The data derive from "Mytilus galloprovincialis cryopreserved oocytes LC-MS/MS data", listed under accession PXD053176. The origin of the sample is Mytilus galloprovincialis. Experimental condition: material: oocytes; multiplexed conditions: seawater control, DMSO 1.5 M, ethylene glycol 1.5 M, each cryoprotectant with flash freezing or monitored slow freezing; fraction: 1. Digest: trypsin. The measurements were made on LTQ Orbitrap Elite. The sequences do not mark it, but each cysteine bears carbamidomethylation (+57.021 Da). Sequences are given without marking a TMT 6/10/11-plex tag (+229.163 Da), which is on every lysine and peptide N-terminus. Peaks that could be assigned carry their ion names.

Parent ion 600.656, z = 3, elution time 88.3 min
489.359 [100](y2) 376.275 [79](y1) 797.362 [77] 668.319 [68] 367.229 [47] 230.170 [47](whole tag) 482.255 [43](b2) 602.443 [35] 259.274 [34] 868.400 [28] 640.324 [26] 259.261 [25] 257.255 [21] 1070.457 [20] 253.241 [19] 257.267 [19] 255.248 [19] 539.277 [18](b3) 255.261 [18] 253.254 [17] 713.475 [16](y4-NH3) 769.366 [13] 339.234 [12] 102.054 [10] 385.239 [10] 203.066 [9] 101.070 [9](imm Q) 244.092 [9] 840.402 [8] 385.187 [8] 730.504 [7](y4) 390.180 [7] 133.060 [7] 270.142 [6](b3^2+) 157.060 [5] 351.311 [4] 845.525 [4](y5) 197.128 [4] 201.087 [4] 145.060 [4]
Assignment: DHGMADVDLQLK, probability 80%; or DHGMADVDQLLK, probability 10%
These differ by one swap of neighbours.